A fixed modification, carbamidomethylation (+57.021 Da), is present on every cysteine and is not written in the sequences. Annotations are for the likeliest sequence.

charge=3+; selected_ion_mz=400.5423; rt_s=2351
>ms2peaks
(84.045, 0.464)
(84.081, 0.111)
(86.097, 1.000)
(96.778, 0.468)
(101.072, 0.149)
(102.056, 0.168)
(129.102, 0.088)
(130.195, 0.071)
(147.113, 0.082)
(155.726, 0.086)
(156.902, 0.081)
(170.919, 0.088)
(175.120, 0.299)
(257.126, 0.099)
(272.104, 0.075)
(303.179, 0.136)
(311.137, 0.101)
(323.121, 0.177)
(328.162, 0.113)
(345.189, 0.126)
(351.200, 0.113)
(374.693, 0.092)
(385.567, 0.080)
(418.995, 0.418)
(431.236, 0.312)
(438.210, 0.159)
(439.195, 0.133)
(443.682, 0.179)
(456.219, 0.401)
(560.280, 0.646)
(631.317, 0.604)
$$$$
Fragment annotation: 175.120 y1 +R | 303.179 y2 +Q | 431.236 y3 +Q | 560.280 y4 +E | 631.317 y5 +A | 328.162 b3 +QAQ | 456.219 b4 +Q | 311.137 b3-NH3 | 438.210 b4-H2O | 439.195 b4-NH3 | 101.072 a1 | 257.126 internal-QQ | 84.045 imm(E-H2O) | 86.097 imm(L/I) | 102.056 imm(E)
Possible sequences:
  QAQQLAEQQR [0.99]
PTMs: none
Mass error: -0.3 ppm
Matched intensity: 67%
Bond coverage: 7 of 9

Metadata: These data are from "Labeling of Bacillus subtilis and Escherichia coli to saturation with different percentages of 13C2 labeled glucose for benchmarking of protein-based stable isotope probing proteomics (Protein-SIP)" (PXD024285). Species in the dataset: Escherichia coli and Bacillus subtilis subsp. subtilis 6051-HGW. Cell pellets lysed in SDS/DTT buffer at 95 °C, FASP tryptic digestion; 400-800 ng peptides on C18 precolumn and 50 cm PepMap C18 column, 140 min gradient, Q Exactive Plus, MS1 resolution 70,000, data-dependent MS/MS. The sample: strain: K12; material: cells; medium: M9 minimal medium with glucose; treatment: glucose-2-13C labeling; dose: 0% 13C2 glucose (natural abundance). Protein cleavage by trypsin. The instrument was Q Exactive Plus, and the fragmentation method was HCD.